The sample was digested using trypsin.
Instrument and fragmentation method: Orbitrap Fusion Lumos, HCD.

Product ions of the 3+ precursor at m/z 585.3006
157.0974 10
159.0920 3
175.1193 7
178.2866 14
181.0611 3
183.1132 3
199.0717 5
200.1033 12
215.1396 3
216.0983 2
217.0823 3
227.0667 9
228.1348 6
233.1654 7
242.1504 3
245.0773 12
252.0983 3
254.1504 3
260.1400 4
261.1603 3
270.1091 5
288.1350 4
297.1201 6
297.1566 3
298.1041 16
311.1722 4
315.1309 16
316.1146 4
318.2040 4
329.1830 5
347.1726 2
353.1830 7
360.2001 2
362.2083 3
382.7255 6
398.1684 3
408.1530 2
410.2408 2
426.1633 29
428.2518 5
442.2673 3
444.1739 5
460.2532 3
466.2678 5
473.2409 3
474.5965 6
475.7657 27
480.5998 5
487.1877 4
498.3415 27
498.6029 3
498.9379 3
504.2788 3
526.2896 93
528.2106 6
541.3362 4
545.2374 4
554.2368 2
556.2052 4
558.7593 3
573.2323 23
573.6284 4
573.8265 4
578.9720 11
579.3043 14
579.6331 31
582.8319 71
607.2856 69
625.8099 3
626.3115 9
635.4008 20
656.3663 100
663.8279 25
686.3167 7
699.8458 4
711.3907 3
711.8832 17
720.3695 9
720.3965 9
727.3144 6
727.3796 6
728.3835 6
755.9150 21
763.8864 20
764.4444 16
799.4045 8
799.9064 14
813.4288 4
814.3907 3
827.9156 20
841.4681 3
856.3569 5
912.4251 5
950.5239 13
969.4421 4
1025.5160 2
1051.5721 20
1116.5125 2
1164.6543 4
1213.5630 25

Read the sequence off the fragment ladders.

Precursor at m/z 585.3006 and 3+, hence neutral mass 1752.880 Da.

Reading from the C-terminal end, the y series starts at water plus a proton (19.018):
y1 175.1193: +156.1015 = R
y3 360.2001: +185.0808 = a gap (could be A + N, or G + Q, in either order)
y? 727.3144: +367.1143 = an open gap
y? 856.3569: +129.0425 = E
y? 969.4421: +113.0852 = L/I
y? 1116.5125: +147.0704 = F
y? 1213.5630: +97.0505 = P
From the end of the y ladder to the whole peptide (MH+): 540.32 = an open gap

Stepping through the b ions from the N-terminus, beginning from a proton (1.007):
b? 157.0974: +156.0901 = a gap (could be R, or G + V, in either order)
b? 228.1348: +71.0374 = A
b? 428.2518: +200.1170 = a gap (could be L/I + S, or T + V, in either order)
b? 541.3362: +113.0844 = L/I
b? 1164.6543: +623.3181 = an open gap

Between the cleavages of b 1164.6543 and y 727.3144, by the precursor mass: 137.07 = H
Between the cleavages of b 1164.6543 and y 360.2001, by the precursor mass: 230.04 = perhaps D + D

So far the sequence reads [156.0901]A[200.1170]LPFLEH[230.04][185.0808]R, with masses in place of the unread parts. Leu and Ile weigh the same, so both are written L.

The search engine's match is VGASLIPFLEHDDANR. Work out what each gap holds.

VG accounts for the 156.0901 gap (calc. 156.090).
SL accounts for the 200.1170 gap (calc. 200.116).
DD accounts for the 230.04 gap (calc. 230.054).
AN accounts for the 185.0808 gap (calc. 185.080).
Total: 1752.879 Da calculated, 1752.880 Da from the precursor.

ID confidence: very high
Fragment annotation: 157.0974 b2 | 175.1193 y1 | 216.0983 GAS internal | 228.1348 b3 | 297.1566 b4-18 | 329.1830 GASL internal | 360.2001 y3 | 410.2408 b5-18 | 428.2518 b5 | 541.3362 b6 | 558.7593 y9^2 | 573.2323 y5-17 | 573.8265 b11-18^2 | 579.3043 parent-18^3 | 582.8319 b11^2 | 607.2856 y10^2 | 663.8279 y11^2 | 720.3695 y12^2 | 727.3144 y6 | 763.8864 y13^2 | 799.4045 y14^2 | 799.9064 y14^2 iso1 | 827.9156 y15^2 | 856.3569 y7 | 969.4421 y8 | 1116.5125 y9 | 1164.6543 b11 | 1213.5630 y10